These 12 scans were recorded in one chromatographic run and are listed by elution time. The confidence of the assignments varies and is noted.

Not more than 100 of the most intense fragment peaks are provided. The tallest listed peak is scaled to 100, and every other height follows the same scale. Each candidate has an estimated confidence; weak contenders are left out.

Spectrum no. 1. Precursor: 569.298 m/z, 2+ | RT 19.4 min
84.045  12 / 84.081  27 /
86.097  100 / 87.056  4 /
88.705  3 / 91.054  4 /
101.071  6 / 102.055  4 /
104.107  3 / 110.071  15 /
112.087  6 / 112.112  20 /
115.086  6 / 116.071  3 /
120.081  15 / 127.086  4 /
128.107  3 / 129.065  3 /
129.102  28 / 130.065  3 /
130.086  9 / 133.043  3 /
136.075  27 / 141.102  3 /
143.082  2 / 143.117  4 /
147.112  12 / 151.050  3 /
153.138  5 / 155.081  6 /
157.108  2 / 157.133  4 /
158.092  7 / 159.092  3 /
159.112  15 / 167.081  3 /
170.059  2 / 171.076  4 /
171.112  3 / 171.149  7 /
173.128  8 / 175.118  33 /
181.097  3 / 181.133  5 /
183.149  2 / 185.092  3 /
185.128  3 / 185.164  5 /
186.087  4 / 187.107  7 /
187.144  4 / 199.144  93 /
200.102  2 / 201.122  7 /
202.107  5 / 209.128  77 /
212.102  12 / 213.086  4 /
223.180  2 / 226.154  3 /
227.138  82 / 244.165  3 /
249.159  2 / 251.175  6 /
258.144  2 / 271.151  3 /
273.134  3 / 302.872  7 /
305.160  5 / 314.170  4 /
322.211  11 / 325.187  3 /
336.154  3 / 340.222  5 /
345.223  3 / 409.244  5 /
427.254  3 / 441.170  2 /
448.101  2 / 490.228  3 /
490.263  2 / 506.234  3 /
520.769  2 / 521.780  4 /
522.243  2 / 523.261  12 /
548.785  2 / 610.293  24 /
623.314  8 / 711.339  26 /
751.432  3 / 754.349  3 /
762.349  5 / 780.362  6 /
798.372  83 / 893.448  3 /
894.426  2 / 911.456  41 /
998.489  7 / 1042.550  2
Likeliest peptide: (+26.02)-ISISTSGGSFR, probability 85%
Bonds covered: 7 of 10 | Neutral mass: 1136.581 Da | Order not fixed by the main ion series: G7-F10
Assignments:
ion	m/z
L/I immonium	86.097
a2	199.144
y8	798.372
b2	227.138
b2-H2O	209.128
y9	911.456
y1	175.118
y7	711.339
y6	610.293
a1	112.112
F immonium	120.081
y5	523.261
b3-H2O	322.211
int. SI-CO	173.128
y10	998.489
y1-NH3	158.092
int. SI	201.122
y8-H2O	780.362
R-NH3 immonium	112.087
b3	340.222
y2-NH3	305.160
b4-H2O	409.244
y9-H2O	893.448
b4	427.254
y5-NH3	506.234
y1-H2O	157.108
y9-NH3	894.426

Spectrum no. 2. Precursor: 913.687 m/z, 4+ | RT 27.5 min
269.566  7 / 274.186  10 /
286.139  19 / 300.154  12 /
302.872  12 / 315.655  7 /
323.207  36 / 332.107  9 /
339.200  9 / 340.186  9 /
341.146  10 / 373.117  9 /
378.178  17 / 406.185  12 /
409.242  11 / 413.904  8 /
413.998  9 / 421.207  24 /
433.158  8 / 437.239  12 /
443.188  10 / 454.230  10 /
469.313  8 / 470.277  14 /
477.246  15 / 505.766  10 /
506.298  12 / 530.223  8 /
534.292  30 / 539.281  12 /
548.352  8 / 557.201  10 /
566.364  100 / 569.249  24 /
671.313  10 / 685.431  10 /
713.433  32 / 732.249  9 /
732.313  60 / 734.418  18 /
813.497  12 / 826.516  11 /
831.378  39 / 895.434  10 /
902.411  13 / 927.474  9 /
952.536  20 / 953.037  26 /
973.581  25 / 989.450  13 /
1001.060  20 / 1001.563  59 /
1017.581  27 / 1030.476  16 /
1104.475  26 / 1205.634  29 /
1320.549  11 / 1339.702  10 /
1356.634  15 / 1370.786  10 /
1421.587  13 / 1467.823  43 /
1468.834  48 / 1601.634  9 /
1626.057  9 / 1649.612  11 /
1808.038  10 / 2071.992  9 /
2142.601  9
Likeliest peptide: SKATLTVDKSSTTAYM(+15.99)QLSSLTSEDSAVYYC(+57.02)AR via the M+1 peak, probability 35%; TKATLTVDKSSSTAYM(+15.99)QLSSLTSEDSAVYYC(+57.02)AR via the M+1 peak, probability 30%; DKATLTVDKSSSTAYMQLSSLTSEDSAVYYC(+57.02)AR via the M+3 peak, probability 25%
Neutral mass: 3650.719 Da (M+1 peak)
Assignments for the leading candidate:
ion	m/z
y5	732.313
y6	831.378
y9	1104.475
y4	569.249
y8	989.450
y7	902.411
y12	1421.587
y3	406.185
y11	1320.549

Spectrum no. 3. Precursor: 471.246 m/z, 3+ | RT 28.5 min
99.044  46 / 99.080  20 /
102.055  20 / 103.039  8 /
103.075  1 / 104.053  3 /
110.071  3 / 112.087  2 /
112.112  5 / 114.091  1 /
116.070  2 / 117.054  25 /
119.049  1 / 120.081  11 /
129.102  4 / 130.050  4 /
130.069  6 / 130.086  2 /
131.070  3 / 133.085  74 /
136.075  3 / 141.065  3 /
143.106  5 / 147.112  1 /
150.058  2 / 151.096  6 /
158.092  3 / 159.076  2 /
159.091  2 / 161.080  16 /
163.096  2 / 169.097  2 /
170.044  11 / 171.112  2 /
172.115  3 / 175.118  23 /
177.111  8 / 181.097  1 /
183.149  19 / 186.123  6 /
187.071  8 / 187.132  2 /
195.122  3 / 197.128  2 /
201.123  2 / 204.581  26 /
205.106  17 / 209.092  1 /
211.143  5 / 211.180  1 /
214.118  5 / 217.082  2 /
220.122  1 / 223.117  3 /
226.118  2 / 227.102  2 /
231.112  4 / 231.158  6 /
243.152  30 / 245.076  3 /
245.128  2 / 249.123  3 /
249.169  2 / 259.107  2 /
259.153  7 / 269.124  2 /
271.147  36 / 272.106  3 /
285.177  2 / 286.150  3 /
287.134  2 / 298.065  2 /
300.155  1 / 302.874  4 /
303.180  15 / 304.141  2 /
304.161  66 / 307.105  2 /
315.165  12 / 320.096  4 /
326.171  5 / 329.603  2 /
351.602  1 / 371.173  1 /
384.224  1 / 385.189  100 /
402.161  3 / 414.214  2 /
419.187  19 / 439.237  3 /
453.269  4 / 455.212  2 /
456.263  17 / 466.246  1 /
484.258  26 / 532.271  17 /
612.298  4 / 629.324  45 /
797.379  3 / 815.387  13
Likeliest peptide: (+26.02)-IMNVIGEPIDER, probability 90%
Bonds covered: 9 of 11 | Neutral mass: 1410.716 Da | Order not fixed by the main ion series: I1-M2, G6-E7
Assignments:
ion	m/z
b3	385.189
y2	304.161
y5	629.324
b2	271.147
a2	243.152
b4	484.258
y1	175.118
E immonium	102.055
int. PI-CO	183.149
y3	419.187
a4	456.263
y4	532.271
y7	815.387
y5²⁺	315.165
int. GE	187.071
int. NV-CO	186.123
int. PI	211.143
int. PID	326.171
a1	112.112
int. NV	214.118
y5-NH3	612.298
y3-NH3	402.161
M immonium	104.053
y2-H2O	286.150
y7-H2O	797.379
int. DE	245.076
y1-NH3	158.092
y2-NH3	287.134
int. EP	227.102
R-NH3 immonium	112.087
int. GE-CO	159.076
int. IG	171.112
int. DE-CO	217.082
int. EPID	455.212
int. EP-H2O	209.092
int. NVIG	384.224
int. IGE	300.155
b4-H2O	466.246
y6-NH3²⁺	371.173

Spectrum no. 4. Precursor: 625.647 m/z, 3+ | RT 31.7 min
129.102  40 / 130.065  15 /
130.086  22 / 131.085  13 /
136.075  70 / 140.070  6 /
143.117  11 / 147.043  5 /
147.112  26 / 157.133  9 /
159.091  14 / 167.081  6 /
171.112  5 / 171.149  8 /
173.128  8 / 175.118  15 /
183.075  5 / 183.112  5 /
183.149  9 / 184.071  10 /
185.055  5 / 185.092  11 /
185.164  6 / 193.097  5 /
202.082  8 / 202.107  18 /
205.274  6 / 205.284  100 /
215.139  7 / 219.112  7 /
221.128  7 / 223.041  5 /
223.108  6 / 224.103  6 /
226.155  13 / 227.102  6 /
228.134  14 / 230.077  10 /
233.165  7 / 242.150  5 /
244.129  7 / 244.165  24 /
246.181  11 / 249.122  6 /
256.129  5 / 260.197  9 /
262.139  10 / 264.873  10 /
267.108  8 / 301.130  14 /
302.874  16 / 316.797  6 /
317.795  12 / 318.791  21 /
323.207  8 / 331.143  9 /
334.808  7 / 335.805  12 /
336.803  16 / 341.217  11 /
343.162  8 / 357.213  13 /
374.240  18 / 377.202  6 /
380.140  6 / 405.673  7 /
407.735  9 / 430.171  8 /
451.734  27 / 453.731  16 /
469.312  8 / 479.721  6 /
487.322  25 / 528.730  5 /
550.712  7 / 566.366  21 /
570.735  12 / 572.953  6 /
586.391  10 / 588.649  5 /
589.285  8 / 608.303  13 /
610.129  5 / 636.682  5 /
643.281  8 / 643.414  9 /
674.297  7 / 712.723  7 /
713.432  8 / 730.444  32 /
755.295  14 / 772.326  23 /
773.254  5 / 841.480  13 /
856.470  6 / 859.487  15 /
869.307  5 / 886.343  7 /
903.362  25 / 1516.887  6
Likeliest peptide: NDLYHEMIESGVINLK, probability 99%
Bonds covered: 13 of 15 | Neutral mass: 1873.919 Da | Termini: one end was not made by the enzyme | Order not fixed by the main ion series: N1-D2, Y4-H5
Assignments:
ion	m/z
Y immonium	136.075
y1-H2O	129.102
y7	730.444
y1	147.112
y4	487.322
b7	903.362
y4²⁺	244.165
b6	772.326
y1-NH3	130.086
y3	374.240
y8	859.487
b6-NH3	755.295
y3-NH3	357.213
y8-H2O	841.480
int. INL	341.217
b2	230.077
y5	586.391
y2	260.197
y6	643.414
b5	643.281
y4-H2O	469.312
a2	202.082
b3	343.162
int. YHE	430.171
b7-NH3	886.343
int. SGV	244.129

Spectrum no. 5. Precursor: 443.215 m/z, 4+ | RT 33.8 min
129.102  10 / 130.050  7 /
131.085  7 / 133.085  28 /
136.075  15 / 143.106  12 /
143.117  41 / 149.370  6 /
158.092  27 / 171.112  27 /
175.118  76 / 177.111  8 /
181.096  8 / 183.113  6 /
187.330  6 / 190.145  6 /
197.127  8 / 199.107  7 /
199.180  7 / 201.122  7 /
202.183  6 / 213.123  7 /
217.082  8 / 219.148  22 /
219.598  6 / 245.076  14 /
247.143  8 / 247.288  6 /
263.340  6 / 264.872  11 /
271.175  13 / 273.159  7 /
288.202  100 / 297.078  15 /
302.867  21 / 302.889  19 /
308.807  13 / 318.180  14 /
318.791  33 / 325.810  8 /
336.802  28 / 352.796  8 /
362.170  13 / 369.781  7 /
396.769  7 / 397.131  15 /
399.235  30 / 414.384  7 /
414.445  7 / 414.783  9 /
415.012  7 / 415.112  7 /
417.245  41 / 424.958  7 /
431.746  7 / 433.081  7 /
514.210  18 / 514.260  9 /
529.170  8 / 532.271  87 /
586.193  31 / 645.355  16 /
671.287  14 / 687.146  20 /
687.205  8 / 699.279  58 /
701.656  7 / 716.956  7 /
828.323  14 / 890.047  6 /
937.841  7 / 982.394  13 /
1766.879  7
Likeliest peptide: VFDKESN(+0.98)GTVM(+15.99)GAELR, probability 75%
Neutral mass: 1768.831 Da
Assignments:
ion	m/z
y2	288.202
y1	175.118
y3	417.245
y3-H2O	399.235
y1-NH3	158.092
a2	219.148
y2-NH3	271.175
b3	362.170
b2	247.143

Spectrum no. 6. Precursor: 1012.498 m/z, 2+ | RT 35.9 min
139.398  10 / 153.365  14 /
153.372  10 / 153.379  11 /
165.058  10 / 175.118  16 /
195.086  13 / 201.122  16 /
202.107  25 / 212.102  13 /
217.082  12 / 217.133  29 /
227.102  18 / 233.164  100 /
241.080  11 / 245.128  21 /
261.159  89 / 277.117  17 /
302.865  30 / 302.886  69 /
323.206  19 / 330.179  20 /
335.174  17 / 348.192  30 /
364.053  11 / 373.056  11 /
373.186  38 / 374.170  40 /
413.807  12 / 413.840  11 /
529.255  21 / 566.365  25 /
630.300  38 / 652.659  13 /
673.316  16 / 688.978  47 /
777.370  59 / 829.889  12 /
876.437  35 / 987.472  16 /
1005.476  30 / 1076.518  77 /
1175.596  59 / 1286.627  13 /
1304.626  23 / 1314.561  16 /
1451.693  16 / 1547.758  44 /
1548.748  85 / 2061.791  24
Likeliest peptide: FLSQPFQ(+0.98)VAEVFTGHMGK, probability 98%
Bonds covered: 12 of 17 | Neutral mass: 2022.981 Da | Order not fixed by the main ion series: F1-L2, Q7-V8, G14-H15, M16-K18
Assignments:
ion	m/z
a2	233.164
b2	261.159
y14	1548.748
y10	1076.518
y7	777.370
int. PFQ(+0.98)	374.170
y6	630.300
int. QPF	373.186
y8	876.437
y9	1005.476
b3	348.192
int. PF-CO	217.133
y12	1304.626
int. PF	245.128
y5	529.255
b3-H2O	330.179
int. FQ(+0.98)	277.117
y3	335.174
y9-H2O	987.472
int. PFQ(+0.98)VAE	673.316
int. LS	201.122
y13	1451.693
y12-H2O	1286.627
int. GH	195.086

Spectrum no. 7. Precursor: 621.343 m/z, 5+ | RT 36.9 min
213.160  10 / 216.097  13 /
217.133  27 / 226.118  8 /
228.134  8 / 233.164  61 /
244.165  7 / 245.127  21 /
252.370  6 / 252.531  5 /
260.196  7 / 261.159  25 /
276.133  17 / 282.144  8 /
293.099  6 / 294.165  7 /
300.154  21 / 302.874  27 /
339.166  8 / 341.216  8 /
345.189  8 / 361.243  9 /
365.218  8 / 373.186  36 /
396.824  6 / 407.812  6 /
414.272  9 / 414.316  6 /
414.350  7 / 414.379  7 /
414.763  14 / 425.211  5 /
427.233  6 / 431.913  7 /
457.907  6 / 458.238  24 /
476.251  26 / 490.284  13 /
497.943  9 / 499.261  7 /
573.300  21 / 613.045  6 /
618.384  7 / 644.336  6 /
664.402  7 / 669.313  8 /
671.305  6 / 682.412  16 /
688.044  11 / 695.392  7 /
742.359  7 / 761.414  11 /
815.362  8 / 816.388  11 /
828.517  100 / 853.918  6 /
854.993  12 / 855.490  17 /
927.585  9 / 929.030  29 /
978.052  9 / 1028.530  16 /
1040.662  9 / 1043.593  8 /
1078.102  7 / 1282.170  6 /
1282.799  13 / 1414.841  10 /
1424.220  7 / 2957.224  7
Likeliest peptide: FLSQPFQVAEVFTGHM(+15.99)GK(+42.01)LVPLKETIK, probability 85%
Bonds covered: 13 of 26 | Neutral mass: 3101.679 Da | Order not fixed by the main ion series: F1-L2, S3-Q4, F6-V11, T13-H15, M16-K18, P21-L22, I26-K27
Assignments:
ion	m/z
y7	828.517
a2	233.164
int. QPF	373.186
y16²⁺	929.030
int. PF-CO	217.133
b4	476.251
b2	261.159
b4-H2O	458.238
b5	573.300
int. VAE	300.154
int. PF	245.127
y15²⁺	855.490
int. FQ	276.133
int. PLKETI	682.412
y7²⁺	414.763
int. SQ	216.097
y4	490.284
y12	1414.841
int. LV	213.160
y9	1040.662
y8	927.585
y3	361.243
int. QV	228.134
int. QP	226.118
int. GK(+42.01)L	341.216
int. VAE-H2O	282.144
y2	260.196
y5	618.384

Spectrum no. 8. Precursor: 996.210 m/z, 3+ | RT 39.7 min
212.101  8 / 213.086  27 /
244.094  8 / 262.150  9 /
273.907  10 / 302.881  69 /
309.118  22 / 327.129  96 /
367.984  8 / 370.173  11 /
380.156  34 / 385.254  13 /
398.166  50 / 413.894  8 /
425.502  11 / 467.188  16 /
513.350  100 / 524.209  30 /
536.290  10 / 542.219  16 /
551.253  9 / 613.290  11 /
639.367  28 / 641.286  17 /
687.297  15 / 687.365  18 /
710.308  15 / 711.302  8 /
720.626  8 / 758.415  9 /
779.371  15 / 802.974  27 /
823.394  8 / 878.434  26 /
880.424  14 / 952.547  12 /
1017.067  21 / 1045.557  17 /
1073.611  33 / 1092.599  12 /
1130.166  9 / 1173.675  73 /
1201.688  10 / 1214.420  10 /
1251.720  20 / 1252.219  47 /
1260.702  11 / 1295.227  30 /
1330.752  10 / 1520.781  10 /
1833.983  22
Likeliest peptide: (+26.02)-EGNASGVSLLEALDTILPPTRPTDKPLR, probability 90%
Bonds covered: 13 of 27 | Neutral mass: 2985.608 Da | Order not fixed by the main ion series: E1-G2, S8-L9, A12-D14, T15-L17, P18-D24, P26-R28
Assignments:
ion	m/z
y4	513.350
b3	327.129
y21²⁺	1173.675
b4	398.166
y23²⁺ isotope	1252.219
b4-H2O	380.156
y19²⁺	1073.611
y24²⁺	1295.227
b6-H2O	524.209
y11²⁺	639.367
b2	213.086
y14²⁺	802.974
b3-H2O	309.118
y18²⁺	1017.067
y23²⁺	1251.720
b7	641.286
b5-H2O	467.188
b6	542.219
b8-H2O	710.308
y3	385.254
y17²⁺	952.547
a7	613.290
a4	370.173
y11-NH3	1260.702
y25²⁺	1330.752
b9-H2O	823.394

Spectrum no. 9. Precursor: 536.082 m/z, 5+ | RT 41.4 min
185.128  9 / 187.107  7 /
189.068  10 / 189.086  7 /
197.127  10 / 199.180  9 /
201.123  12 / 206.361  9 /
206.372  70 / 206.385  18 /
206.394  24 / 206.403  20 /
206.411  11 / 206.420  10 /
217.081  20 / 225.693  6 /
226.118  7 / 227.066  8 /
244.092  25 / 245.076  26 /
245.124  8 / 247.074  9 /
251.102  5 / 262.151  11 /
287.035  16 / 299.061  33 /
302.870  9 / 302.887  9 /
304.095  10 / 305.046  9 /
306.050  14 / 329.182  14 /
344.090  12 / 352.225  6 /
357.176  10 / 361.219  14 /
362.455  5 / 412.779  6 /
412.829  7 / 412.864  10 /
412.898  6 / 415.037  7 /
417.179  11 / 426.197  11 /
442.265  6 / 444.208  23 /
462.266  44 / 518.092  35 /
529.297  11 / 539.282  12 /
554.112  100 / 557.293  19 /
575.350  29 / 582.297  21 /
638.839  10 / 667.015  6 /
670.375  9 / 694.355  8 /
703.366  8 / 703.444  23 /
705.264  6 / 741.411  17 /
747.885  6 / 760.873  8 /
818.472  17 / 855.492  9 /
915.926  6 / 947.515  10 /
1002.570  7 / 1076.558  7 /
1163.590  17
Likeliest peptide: SLQDIIAILGMDELSEEDKLTVSR via the M+1 peak, probability 99%
Bonds covered: 18 of 23 | Neutral mass: 2675.374 Da (M+1 peak) | Order not fixed by the main ion series: S1-L2, I8-M11, S23-R24
Assignments:
ion	m/z
y4	462.266
y5	575.350
y6	703.444
b4	444.208
y10²⁺	582.297
b5	557.293
y10	1163.590
b7	741.411
y7	818.472
b3	329.182
y3	361.219
b2	201.123
b5-H2O	539.282
a5	529.297
b4-H2O	426.197
y2	262.151
int. LGMD	417.179
int. LQD	357.176
y8	947.515
int. GMD	304.095
y11²⁺	638.839
b6	670.375
y12-H2O²⁺	694.355
y13²⁺	760.873
y12²⁺	703.366
y2-NH3	245.124
y9	1076.558
y6²⁺	352.225

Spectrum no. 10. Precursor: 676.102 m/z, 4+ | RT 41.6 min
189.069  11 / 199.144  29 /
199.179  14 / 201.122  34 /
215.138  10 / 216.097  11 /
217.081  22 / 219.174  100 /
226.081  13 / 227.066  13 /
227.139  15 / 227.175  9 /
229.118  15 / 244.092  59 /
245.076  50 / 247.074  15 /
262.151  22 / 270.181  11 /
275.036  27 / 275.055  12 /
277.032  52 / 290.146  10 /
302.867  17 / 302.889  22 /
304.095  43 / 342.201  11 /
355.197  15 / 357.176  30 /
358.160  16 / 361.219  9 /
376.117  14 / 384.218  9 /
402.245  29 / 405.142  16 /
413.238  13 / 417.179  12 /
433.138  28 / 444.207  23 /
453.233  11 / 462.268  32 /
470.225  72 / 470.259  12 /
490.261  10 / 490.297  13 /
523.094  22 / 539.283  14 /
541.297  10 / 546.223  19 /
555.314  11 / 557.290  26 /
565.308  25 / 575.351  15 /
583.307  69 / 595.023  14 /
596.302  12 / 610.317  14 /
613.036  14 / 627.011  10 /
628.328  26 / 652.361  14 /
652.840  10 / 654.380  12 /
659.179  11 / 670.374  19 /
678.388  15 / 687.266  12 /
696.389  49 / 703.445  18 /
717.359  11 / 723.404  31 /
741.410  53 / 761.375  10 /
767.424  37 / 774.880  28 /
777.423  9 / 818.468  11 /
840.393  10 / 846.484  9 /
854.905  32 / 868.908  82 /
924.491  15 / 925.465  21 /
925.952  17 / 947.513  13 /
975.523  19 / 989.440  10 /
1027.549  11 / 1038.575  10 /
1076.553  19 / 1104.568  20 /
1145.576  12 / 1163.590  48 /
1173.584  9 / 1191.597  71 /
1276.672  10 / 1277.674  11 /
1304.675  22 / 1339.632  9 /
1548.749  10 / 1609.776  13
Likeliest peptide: (+26.02)-SLQDIIAILGMDELSEEDKLTVSR, probability 90%
Bonds covered: 17 of 23 | Neutral mass: 2700.379 Da | Order not fixed by the main ion series: S1-L2, G10-E13, S23-R24
Assignments:
ion	m/z
b4	470.225
b5	583.307
b6	696.389
y10	1163.590
int. GMD	304.095
b7	767.424
y4	462.268
y15²⁺	854.905
int. LQD	357.176
a2	199.144
int. GMDE	433.138
y2	262.151
y9	1076.553
y6	703.445
int. DEL	358.160
y5	575.351
b2	227.139
b3	355.197
int. MDE	376.117
y8	947.513
int. DIIA	413.238
y10-H2O	1145.576
int. LGMD	417.179
int. LQDI	470.259
y7	818.468
a5	555.314
int. DII	342.201
y11 isotope	1277.674
y11	1276.672
y3	361.219

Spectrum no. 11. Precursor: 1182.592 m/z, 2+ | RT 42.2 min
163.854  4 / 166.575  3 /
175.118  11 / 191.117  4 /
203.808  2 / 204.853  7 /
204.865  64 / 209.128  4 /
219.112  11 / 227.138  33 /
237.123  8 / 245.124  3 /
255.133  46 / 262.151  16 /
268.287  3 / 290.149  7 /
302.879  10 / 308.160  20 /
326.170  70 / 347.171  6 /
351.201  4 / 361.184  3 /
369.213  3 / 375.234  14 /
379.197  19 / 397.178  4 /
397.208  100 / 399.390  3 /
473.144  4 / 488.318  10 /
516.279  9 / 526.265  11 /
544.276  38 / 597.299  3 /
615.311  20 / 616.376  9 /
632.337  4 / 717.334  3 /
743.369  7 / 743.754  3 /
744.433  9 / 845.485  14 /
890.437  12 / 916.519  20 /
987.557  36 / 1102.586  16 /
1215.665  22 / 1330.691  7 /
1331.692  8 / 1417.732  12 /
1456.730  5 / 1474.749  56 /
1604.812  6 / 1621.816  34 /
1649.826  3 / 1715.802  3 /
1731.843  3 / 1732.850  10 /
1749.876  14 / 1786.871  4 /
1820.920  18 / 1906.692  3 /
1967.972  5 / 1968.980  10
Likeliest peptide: (+26.02)-EVAAFAQFGSDLDAATQQLLSR, probability 90%
Bonds covered: 20 of 21 | Neutral mass: 2363.169 Da | Order not fixed by the main ion series: E1-V2
Assignments:
ion	m/z
b4	397.208
b3	326.170
y14	1474.749
b2	255.133
b5	544.276
y9	987.557
y15	1621.816
a2	227.138
y11	1215.665
y8	916.519
b6	615.311
b3-H2O	308.160
b4-H2O	379.197
y17	1820.920
y2	262.151
y10	1102.586
y7	845.485
y3	375.234
y16	1749.876
b8	890.437
y13	1417.732
int. AF	219.112
b5-H2O	526.265
y1	175.118
y16-NH3	1732.850
y4	488.318
y18 isotope	1968.980
y6	744.433
y5	616.376
a5	516.279
b2-H2O	237.123
y12 isotope	1331.692
int. AAF	290.149
y12	1330.691
b7	743.369
int. FAQ	347.171
y18	1967.972
y14-H2O	1456.730
int. AF-CO	191.117
b6-H2O	597.299
int. AAFA	361.184
a4	369.213
y2-NH3	245.124

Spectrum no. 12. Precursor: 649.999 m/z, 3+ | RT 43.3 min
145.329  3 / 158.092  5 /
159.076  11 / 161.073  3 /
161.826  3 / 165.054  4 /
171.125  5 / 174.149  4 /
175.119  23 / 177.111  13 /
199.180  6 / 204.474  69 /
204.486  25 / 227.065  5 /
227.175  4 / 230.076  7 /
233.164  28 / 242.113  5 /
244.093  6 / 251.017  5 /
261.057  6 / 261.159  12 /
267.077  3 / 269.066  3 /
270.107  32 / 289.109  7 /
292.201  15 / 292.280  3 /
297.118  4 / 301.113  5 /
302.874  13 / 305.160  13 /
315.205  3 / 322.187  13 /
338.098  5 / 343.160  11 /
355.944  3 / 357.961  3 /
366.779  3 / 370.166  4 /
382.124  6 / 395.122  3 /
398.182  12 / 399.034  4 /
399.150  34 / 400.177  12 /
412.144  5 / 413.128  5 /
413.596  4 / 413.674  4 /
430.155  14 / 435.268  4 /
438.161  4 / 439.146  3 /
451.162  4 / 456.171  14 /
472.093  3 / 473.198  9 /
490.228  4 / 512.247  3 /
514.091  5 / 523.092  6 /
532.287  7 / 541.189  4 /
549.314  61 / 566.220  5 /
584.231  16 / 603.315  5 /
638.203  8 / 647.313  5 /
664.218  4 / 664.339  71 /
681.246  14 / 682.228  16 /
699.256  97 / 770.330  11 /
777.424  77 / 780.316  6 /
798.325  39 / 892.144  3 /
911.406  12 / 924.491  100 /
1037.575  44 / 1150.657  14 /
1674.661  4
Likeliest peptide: (+26.02)-DQEGQDVLLFIDNIFR, probability 80%
Neutral mass: 1946.975 Da
Assignments:
ion	m/z
y7	924.491
b6	699.256
y6	777.424
y5	664.339
y4	549.314
y8	1037.575
b7	798.325
b3	399.150
b2	270.107
int. LF-CO	233.164
y1	175.119
b5	584.231
b6-NH3	682.228
y9	1150.657
b6-H2O	681.246
int. EGQD	430.155
b4	456.171
y2	322.187
y2-NH3	305.160
b8	911.406
int. LF	261.159
a7	770.330
int. QDV	343.160
int. DN	230.076
y4-NH3	532.287
b3-NH3	382.124
int. LL-CO	199.180
int. QD	244.093
b7-H2O	780.316
b5-H2O	566.220
a2	242.113
y5-NH3	647.313
y1-NH3	158.092
int. GQD	301.113
int. LL	227.175
b4-H2O	438.161
int. FIDN	490.228
y3	435.268
b4-NH3	439.146

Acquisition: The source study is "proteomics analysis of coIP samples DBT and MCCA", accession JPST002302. The sample was obtained from Mus musculus. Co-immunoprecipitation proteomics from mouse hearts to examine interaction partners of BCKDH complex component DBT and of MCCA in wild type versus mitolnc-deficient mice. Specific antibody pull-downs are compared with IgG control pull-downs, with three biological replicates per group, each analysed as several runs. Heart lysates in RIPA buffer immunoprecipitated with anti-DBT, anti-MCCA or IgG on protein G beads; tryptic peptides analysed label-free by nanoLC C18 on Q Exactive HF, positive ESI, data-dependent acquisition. Sample details: genotype: wild type; treatment: IgG control pull-down. The peptides result from digestion with trypsin. Fragmented using HCD.